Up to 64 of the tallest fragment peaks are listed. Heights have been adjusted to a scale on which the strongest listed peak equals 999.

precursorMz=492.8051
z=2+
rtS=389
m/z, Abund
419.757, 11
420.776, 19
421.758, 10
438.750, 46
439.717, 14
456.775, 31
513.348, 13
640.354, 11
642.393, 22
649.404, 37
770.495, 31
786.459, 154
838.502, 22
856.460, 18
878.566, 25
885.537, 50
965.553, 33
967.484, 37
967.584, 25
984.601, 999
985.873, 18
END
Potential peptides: {"VVHKGGLFK": "very high"}
Modifications: none | Monoisotopic mass: 983.5916 Da | Bonds covered: 4 of 8 | From protein: Coiled-coil and C2 domain-containing protein 1A (CC2D1A, Q6P1N0) | Protein's organism: Homo sapiens | Neutral mass: 983.596 Da | Residues whose order the peaks leave open: K4-F8
Identified fragments: 984.601 [p], 786.459 [y7], 885.537 [y8], 649.404 [y6], 838.502 [b8], 419.757 [b8++]

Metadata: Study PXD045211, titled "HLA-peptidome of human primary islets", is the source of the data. Sample organism: Homo sapiens. Sample conditions: material: pancreatic islets; clinical group: non-diabetic donor; treatment: none (untreated); extract: HLA class I-bound peptides (W6/32 immunoprecipitation). Note that the peptides were measured with no protease digestion. The data come from timsTOF SCP.